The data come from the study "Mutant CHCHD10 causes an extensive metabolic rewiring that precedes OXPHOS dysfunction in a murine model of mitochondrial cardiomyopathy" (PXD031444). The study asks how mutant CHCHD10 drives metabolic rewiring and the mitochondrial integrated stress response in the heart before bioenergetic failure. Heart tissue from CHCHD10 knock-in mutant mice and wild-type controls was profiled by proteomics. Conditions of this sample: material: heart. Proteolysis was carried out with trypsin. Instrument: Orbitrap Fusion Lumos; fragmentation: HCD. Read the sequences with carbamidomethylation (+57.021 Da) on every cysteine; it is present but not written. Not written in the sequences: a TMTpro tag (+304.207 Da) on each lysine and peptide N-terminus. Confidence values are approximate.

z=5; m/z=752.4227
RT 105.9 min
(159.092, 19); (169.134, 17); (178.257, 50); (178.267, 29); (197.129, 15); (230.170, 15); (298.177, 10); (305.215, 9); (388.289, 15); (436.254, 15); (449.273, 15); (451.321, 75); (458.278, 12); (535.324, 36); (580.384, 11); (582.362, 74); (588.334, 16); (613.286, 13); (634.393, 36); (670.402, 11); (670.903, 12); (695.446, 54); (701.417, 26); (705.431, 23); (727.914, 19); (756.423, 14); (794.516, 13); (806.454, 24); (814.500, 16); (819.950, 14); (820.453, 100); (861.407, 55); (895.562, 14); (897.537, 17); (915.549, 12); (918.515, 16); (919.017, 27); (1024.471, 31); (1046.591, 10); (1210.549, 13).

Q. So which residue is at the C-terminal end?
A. The residue is lysine (K).

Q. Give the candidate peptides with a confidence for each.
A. MVVASDKDGQPVTAEDLGVTGALTVLMK
Estimated confidence: high

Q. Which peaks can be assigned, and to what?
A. y1 451.32, y2 582.36, y3 695.45, y4 794.52, y5 895.56, b1 436.25, b2 535.32, b3 634.39, b4 705.43, b7^2 670.40, b8^2 727.91, b9^2 756.42, b10^2 820.45, b12^2 918.52, internal PV-CO 169.13, internal PV 197.13, internal PVT 298.18, internal PVTAED 613.29, intact tag 305.22, b7^2 iso1 670.90, b12^2 iso1 919.02
Probable co-eluting peptide: GPELLTM[Oxidation]WFGESEANVR [z=3] - b3 588.33, b4 701.42, b5 814.50, y8 861.41, b6 915.55